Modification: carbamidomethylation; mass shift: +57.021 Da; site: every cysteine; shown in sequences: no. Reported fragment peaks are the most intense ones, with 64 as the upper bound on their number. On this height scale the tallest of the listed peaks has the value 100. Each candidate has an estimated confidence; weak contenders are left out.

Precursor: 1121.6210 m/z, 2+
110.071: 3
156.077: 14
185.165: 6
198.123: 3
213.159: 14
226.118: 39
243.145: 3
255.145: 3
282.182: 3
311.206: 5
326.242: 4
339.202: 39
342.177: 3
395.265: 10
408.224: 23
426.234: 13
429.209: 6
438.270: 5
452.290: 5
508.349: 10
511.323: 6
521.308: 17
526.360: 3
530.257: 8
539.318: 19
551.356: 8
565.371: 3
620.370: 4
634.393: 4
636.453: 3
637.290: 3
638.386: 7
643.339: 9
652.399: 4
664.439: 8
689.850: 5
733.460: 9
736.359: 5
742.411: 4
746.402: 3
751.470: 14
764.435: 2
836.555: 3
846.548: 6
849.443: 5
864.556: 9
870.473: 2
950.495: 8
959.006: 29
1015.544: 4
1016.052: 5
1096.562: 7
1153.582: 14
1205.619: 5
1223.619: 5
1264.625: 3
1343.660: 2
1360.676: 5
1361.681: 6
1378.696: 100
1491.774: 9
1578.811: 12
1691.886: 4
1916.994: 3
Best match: VLLPQLSLPQGPEQVLTSSVH (99%)
Precursor mass error: -4.2 ppm
Bond coverage: 16 of 20
Source protein: KN motif and ankyrin repeat domain-containing protein 4 (KANK4, Q5T7N3)
Residues: 472-492
Species: Homo sapiens
Fragment assignments: y(13) (1378.696), PQ internal (226.118), LPQ internal (339.202), y(18)²⁺ (959.006), PQLSL internal (539.318), b(7) (751.470), y(11) (1153.582), b(2) (213.159), y(1) (156.077), PQLS internal (426.234), y(15) (1578.811), b(7)-H2O (733.460), b(8) (864.556), y(14) (1491.774), y(6) (643.339), b(6) (664.439), b(5) (551.356), y(5) (530.257), y(18)-NH3²⁺ (950.495), y(10) (1096.562), b(8)-H2O (846.548), y(13)-NH3 (1361.681), a(2) (185.165), y(4) (429.209), y(19)²⁺+i (1016.052), y(13)²⁺ (689.850), y(13)-H2O (1360.676), y(16) (1691.886), b(3) (326.242), y(7) (742.411), y(19)²⁺ (1015.544), y(12)-NH3 (1264.625), y(18) (1916.994), y(2) (255.145), a(8) (836.555), y(3) (342.177), PQ-CO internal (198.123), PQGPEQ internal (637.290), immonium H (110.071), y(8) (870.473)

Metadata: The sample originates from Homo sapiens. How were the ions fragmented? By HCD.